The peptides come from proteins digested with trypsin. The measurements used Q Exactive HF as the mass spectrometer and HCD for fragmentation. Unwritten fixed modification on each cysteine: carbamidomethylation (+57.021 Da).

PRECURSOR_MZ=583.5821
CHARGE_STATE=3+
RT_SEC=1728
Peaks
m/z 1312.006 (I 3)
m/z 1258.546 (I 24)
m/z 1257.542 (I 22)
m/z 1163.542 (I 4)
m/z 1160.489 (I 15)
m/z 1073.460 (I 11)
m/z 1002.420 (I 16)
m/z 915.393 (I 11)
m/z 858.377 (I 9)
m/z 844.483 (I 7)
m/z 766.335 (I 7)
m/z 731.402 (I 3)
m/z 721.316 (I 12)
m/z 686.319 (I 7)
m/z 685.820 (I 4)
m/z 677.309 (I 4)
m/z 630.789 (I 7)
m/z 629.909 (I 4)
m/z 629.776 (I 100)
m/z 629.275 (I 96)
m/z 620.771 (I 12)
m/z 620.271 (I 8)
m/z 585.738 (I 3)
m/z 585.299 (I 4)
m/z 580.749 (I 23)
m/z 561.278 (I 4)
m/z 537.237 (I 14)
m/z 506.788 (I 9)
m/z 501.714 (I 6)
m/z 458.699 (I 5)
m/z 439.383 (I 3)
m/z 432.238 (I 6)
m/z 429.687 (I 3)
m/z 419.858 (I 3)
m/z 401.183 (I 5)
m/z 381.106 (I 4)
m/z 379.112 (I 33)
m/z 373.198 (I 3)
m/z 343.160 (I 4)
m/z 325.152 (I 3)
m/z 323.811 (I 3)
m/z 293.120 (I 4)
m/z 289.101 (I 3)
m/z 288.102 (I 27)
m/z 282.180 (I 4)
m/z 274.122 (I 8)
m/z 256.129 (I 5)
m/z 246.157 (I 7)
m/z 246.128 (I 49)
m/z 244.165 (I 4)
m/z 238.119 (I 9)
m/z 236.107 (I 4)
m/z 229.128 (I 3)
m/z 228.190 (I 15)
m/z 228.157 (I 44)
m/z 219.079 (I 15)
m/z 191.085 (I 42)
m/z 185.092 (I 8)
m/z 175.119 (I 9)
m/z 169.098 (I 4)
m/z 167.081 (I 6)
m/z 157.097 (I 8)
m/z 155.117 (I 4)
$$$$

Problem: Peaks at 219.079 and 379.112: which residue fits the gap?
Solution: A residue mass of 160.031, that of cysteine (C) with carbamidomethylation, matches the observed gap of 160.033.

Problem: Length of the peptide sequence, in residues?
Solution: 15 residues long.

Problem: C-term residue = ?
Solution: Arginine [R].

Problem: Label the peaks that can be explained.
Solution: 157.097 -> internal PS-CO, 167.081 -> internal PS-H2O, 175.119 -> y1, 185.092 -> internal PS, 191.085 -> a2, 219.079 -> b2, 229.128 -> y2-NH3, 238.119 -> internal PSA-H2O, 246.128 -> internal CI-CO, 246.157 -> y2, 256.129 -> internal PSA, 274.122 -> internal CI, 343.160 -> internal PSAS, 379.112 -> b3, 429.687 -> y6^2, 432.238 -> y3, 501.714 -> y8^2, 537.237 -> y9^2, 561.278 -> y4, 580.749 -> y10^2, 620.271 -> y11-H2O^2, 620.771 -> y11-NH3^2, 629.275 -> y11^2, 629.776 -> y11^2 13C, 677.309 -> y12-NH3^2, 685.820 -> y12^2, 686.319 -> y12^2 13C, 721.316 -> y5, 858.377 -> y6, 915.393 -> y7, 1002.420 -> y8, 1073.460 -> y9, 1160.489 -> y10, 1257.542 -> y11, 1258.546 -> y11 13C

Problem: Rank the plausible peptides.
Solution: SMCIPSASGHCEWAR, 0.99